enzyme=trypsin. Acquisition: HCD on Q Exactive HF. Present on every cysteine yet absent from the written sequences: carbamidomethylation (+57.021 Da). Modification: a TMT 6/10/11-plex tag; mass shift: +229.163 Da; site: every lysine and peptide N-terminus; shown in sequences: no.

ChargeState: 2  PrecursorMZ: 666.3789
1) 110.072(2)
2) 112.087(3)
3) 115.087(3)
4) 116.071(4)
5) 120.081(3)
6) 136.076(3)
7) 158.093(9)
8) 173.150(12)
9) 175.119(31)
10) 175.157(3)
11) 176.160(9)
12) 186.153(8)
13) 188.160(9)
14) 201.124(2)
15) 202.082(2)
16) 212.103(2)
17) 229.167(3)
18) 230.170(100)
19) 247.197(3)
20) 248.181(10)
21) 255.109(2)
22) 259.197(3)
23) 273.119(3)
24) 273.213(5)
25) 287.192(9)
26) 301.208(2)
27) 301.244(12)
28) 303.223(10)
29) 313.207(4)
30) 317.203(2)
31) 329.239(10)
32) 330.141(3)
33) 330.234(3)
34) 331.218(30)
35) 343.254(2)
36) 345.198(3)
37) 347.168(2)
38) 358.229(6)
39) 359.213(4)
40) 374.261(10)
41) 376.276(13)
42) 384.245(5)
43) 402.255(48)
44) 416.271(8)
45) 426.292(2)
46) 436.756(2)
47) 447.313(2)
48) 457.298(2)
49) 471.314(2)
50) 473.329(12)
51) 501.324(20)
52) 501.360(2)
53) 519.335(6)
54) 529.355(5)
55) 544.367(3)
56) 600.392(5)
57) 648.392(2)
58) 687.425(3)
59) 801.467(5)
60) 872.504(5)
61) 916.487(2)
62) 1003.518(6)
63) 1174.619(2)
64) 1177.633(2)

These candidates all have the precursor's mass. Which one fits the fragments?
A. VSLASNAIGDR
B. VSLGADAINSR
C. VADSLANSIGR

VSLASNAIGDR, candidate A. For the b and y ions, the match counts are 11 for A, 6 for B and 3 for C.

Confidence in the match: 0.99
Ion assignments: 175.119 (y1) | 347.168 (y3) | 916.487 (y9) | 1003.518 (y10) | 329.239 (b1) | 416.271 (b2) | 529.355 (b3) | 600.392 (b4) | 687.425 (b5) | 801.467 (b6) | 872.504 (b7) | 158.093 (y1-NH3) | 273.119 (y2-NH3) | 330.141 (y3-NH3) | 301.244 (a1) | 501.360 (a3) | 112.087 (immonium R-NH3) | 230.170 (intact tag)